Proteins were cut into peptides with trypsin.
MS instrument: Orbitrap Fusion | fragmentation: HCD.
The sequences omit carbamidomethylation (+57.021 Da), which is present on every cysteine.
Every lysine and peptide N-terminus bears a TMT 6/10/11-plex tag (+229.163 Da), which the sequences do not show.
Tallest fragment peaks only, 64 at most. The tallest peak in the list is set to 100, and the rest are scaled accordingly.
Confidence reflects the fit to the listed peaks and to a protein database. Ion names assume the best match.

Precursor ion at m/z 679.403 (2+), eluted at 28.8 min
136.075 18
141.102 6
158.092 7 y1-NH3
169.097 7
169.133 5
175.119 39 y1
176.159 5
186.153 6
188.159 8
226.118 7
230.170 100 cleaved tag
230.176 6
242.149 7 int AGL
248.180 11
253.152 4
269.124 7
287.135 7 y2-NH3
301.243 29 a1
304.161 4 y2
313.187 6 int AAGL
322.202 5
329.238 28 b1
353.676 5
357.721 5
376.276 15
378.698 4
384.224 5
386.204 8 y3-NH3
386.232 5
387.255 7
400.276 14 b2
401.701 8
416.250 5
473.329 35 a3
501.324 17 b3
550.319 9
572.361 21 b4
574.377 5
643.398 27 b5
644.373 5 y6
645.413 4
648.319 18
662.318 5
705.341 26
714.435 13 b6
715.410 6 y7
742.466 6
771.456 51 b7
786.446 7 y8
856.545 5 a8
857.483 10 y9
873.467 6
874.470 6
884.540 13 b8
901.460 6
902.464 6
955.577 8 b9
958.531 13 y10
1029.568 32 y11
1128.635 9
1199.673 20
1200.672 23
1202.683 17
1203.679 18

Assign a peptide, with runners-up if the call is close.
1. VATAAAGLAVER: 0.99

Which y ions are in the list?
y1, y2, y6, y7, y8, y9, y10 and y11.

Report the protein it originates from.
Isoform 2 of Synaptotagmin-7 (Syt7, Q62747-2), residues 125 to 136 (shared; other genes: 1).

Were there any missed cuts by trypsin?
Count: 0.